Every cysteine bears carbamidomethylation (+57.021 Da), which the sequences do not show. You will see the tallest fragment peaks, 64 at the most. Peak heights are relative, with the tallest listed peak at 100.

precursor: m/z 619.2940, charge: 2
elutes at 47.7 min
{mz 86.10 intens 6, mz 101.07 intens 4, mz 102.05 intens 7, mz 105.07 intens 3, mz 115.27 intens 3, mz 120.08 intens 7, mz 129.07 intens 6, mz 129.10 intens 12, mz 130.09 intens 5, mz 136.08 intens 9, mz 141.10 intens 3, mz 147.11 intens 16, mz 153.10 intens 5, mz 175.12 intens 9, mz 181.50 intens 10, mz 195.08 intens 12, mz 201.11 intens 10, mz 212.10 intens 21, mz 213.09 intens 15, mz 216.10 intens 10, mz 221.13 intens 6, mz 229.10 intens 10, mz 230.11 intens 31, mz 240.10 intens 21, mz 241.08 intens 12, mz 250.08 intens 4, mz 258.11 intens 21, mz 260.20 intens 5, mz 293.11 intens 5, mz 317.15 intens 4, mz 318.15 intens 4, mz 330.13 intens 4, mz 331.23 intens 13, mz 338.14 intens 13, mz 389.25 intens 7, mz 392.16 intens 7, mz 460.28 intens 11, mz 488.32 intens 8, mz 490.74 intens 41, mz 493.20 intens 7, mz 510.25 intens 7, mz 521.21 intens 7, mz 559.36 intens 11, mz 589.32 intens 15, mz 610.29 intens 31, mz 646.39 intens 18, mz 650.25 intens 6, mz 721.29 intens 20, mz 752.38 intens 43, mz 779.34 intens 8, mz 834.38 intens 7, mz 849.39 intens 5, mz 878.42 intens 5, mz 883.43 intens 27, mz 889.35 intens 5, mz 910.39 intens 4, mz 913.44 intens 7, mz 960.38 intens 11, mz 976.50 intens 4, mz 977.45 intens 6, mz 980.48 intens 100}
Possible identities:
1) QEPMYEEALK (confidence 99%)
Formula: C54H84N12O19S | Monoisotopic mass: 1236.5696 Da | Mass error: +3.1 ppm | From protein: Peptidase, M28 family protein (TGME49_225850, S8F0T7) | Organism: Toxoplasma gondii | Order not shown by the fragments: Q1-E2
Peak labels: 86.10 [imm L/I] | 101.07 [a1] | 102.05 [imm E] | 129.10 [y1-18] | 130.09 [y1-17] | 136.08 [imm Y] | 147.11 [y1] | 201.11 [PM-28 internal] | 229.10 [PM internal] | 230.11 [a2] | 240.10 [b2-18] | 241.08 [b2-17] | 258.11 [b2] | 260.20 [y2] | 293.11 [YE internal] | 330.13 [EEA internal] | 331.23 [y3] | 338.14 [b3-17] | 392.16 [PMY internal] | 460.28 [y4] | 490.74 [y8(2+)] | 521.21 [EPMY internal] | 589.32 [y5] | 610.29 [precursor-18(2+)] | 650.25 [PMYEE internal] | 721.29 [PMYEEA internal] | 752.38 [y6] | 883.43 [y7] | 960.38 [b8-18] | 980.48 [y8]

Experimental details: In terms of species, the sample is from Toxoplasma gondii ME49. Conditions of this sample: strain: ME49; extract: in-gel tryptic digest. The protein sample was treated with trypsin for digestion. Acquisition was done on Orbitrap Eclipse.